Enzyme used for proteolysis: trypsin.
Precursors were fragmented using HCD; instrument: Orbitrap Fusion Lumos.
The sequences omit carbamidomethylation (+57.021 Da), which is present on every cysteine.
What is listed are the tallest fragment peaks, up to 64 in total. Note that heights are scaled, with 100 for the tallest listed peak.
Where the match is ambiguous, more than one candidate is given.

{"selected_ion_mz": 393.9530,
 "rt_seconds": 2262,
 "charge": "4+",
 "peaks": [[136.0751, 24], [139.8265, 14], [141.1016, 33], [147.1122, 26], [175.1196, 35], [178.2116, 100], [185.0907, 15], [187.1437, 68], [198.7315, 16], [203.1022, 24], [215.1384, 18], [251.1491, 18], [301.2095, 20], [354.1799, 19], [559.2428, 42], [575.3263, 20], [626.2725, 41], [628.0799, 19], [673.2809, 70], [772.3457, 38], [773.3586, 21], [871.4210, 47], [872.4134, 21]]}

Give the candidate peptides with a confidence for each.
TTLGSK[+114.0429]VVNSCHR 99%

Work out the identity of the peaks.
y5 673.2809; y7 871.4210; y4 559.2428; y6 772.3457; y1 175.1196; b2 203.1022; b2-H2O 185.0907

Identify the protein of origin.
T-complex protein 1 subunit epsilon (CCT5, P48643), residues 171 to 183.

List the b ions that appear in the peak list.
b2.

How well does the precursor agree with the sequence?
Using the theoretical m/z of 393.9532, one obtains an error of -0.6 ppm.